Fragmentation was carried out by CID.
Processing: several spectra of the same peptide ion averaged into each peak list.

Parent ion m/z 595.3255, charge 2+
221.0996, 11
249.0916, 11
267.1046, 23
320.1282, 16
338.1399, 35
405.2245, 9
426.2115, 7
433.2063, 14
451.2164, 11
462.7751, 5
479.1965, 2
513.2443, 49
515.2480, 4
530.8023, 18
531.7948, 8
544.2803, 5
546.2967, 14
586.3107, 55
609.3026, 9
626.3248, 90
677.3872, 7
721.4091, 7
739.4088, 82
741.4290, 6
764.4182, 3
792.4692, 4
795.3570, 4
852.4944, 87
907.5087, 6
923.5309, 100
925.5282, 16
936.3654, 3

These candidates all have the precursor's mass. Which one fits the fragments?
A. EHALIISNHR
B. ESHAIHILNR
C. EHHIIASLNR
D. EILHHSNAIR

The answer is A, EHALIISNHR. Tally of matched b and y ions: 12 for A, 1 for B, 3 for C and 1 for D.

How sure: 99%
Annotated peaks: 249.0916 b2-H2O, 267.1046 b2, 320.1282 b3-H2O, 338.1399 b3, 426.2115 y3, 433.2063 b4-H2O, 451.2164 b4, 513.2443 y4, 530.8023 y9^2+, 546.2967 b5-H2O, 586.3107 precursor-H2O^2+, 609.3026 y5-NH3, 626.3248 y5, 677.3872 b6, 721.4091 y6-H2O, 739.4088 y6, 764.4182 b7, 852.4944 y7, 923.5309 y8